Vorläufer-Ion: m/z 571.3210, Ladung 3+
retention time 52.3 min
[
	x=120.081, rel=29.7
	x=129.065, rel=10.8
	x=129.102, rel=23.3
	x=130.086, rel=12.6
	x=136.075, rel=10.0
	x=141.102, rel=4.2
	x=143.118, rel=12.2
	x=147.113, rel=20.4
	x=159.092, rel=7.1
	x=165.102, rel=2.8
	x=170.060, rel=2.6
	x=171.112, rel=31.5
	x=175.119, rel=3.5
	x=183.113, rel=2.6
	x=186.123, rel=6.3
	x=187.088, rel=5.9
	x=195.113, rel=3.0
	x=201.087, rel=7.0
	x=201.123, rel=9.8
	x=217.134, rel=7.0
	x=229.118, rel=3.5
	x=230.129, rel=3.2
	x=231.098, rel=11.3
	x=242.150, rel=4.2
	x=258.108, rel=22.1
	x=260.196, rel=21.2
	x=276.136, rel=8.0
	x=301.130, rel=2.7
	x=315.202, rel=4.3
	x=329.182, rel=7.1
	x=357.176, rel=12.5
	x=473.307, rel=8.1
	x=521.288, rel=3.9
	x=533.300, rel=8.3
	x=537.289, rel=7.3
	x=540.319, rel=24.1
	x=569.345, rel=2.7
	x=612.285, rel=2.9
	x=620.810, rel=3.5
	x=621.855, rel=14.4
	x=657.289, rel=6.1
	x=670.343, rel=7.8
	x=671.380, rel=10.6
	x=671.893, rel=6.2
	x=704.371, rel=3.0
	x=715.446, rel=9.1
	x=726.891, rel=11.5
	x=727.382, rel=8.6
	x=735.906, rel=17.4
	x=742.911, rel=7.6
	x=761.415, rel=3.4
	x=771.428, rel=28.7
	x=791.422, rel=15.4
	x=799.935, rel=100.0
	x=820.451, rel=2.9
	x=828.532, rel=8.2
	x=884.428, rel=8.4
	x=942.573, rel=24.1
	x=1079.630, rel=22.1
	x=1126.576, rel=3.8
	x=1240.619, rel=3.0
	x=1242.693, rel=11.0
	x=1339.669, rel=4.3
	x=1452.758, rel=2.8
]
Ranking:
- IGAEVYHNLK(+114.04)NVIK (99%)
Modifications: a diglycine remnant of ubiquitin on K10; Monoisotopic mass: 1710.9417 Da; Precursor error: -0.3 ppm; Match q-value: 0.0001; Measured neutral mass: 1710.941 Da
Fragment ions:
  147.113 y1
  260.196 y2
  473.307 y4
  715.446 y5
  828.532 y6
  942.573 y7
  1079.630 y8
  540.319 y8(2+)
  1242.693 y9
  621.855 y9(2+)
  671.380 y10(2+)
  735.906 y11(2+)
  771.428 y12(2+)
  799.935 y13(2+)
  171.112 b2
  242.150 b3
  884.428 b8
  1452.758 b12
  129.102 y1-H2O
  130.086 y1-NH3
  791.422 y13-NH3(2+)
  143.118 a2
  129.065 int(GA)
  201.087 int(AE)
  201.123 int(EV-CO)
  229.118 int(EV)
  258.108 int(GAE)
  301.130 int(YH)
  357.176 int(GAEV)
  136.075 imm Y

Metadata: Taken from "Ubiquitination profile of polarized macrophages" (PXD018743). The sample material stems from Mus musculus. Sample conditions: material: macrophages; treatment: interleukin-4; extract: K-ε-GG ubiquitin remnant peptide enrichment. The peptides result from digestion with trypsin. For these measurements the instrument was Q Exactive and fragmentation was done by HCD.